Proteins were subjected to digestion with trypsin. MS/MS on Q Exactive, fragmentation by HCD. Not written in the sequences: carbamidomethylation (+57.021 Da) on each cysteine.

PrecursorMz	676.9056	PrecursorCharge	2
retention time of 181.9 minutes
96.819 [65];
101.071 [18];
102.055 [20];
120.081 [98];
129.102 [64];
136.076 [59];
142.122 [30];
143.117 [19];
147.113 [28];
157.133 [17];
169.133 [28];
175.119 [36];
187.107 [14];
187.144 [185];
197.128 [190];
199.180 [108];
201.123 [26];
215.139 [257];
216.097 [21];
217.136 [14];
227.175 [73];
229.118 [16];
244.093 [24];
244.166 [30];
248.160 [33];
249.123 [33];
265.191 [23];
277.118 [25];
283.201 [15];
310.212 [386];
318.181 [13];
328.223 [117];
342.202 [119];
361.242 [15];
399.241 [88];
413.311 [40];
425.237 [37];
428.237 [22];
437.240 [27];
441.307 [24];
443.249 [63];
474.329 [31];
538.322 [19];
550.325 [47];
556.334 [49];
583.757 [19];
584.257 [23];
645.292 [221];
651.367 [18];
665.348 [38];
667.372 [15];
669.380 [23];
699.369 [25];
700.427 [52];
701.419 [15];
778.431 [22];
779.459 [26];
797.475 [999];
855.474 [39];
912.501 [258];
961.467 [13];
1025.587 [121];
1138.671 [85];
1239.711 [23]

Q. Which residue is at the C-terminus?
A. Residue: lysine (K).

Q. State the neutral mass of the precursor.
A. 1351.797 Da, the result of (m/z minus 1.00728) times 2.

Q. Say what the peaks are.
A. y1 +K (147.113) | y2 +T (248.160) | y3 +I (361.242) | y4 +L (474.329) | y6 +PE (700.427) | y7 +P (797.475) | y7 2+ (399.241) | y8 +D (912.501) | y9 +L (1025.587) | y10 +L (1138.671) | y11 +T (1239.711) | b2 +IT (215.139) | b3 +L (328.223) | b4 +L (441.307) | b5 +D (556.334) | y1-H2O (129.102) | y6-NH3 2+ (342.202) | y7-H2O (779.459) | b2-H2O (197.128) | b3-H2O (310.212) | b5-H2O (538.322) | a2 (187.144) | a4 (413.311) | internal-LL-CO (199.180) | internal-LD-CO (201.123) | internal-LL (227.175) | internal-LD (229.118) | internal-PPEL (437.240) | internal-TLLD (443.249) | internal-PPELI (550.325) | internal-PPELIT (651.367) | imm E (102.055)

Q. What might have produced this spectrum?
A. ITLLDPPELITK (99%)

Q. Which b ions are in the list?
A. b2, b3, b4 and b5.